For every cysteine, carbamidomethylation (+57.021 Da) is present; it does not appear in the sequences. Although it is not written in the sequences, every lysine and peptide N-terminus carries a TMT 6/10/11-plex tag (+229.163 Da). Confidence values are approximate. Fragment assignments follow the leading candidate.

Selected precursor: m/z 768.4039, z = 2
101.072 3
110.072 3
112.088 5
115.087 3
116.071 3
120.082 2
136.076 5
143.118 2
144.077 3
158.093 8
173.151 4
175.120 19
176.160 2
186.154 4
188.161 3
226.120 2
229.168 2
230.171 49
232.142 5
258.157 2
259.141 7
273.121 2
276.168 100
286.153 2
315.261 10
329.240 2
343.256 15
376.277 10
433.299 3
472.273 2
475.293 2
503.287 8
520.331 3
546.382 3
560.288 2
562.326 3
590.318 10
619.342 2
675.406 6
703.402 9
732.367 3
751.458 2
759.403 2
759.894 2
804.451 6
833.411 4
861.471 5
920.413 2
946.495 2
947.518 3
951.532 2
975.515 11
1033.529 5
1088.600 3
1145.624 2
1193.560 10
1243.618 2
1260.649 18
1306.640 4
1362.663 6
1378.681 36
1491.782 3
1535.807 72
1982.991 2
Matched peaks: 112.088 Imm-R-NH3 | 158.093 y(1)-NH3 | 175.120 y(1) | 230.171 tag ion | 258.157 y(2)-H2O | 259.141 y(2)-NH3 | 273.121 internal TGN | 276.168 y(2) | 315.261 a(1) | 343.256 b(1) | 475.293 a(2) | 503.287 b(2) | 562.326 a(3) | 590.318 b(3) | 675.406 a(4) | 703.402 b(4) | 732.367 y(7) | 759.403 p-H2O++ | 759.894 p-NH3++ | 804.451 b(5) | 833.411 y(8) | 861.471 b(6) | 946.495 y(9) | 947.518 a(7) | 975.515 b(7) | 1033.529 y(10) | 1088.600 b(8) | 1145.624 b(9) | 1193.560 y(11) | 1243.618 b(10)-NH3 | 1260.649 b(10) | 1535.807 p
Likeliest peptide: LCSITGNLGDTR 99%
Chemical formula: C60[13C]4H111N18[15N]O22S | Monoisotopic mass: 1534.7976 Da | Precursor error: -2.9 ppm | Intensity explained: 76% | Cleavages seen: 11 of 11 | Organism: Cupriavidus necator | Order taken from the database: none

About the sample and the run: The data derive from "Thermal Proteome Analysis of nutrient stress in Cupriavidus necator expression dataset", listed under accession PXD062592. The biological material was derived from Cupriavidus necator H16. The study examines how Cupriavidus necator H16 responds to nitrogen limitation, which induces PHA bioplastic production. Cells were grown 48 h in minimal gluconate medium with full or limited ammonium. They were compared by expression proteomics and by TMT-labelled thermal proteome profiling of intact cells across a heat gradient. Sample conditions: strain: H16; material: cells. The proteins were cleaved with trypsin. Acquired on Q Exactive. Multiply charged fragments may be listed at their singly charged m/z, since the data were charge-deconvoluted.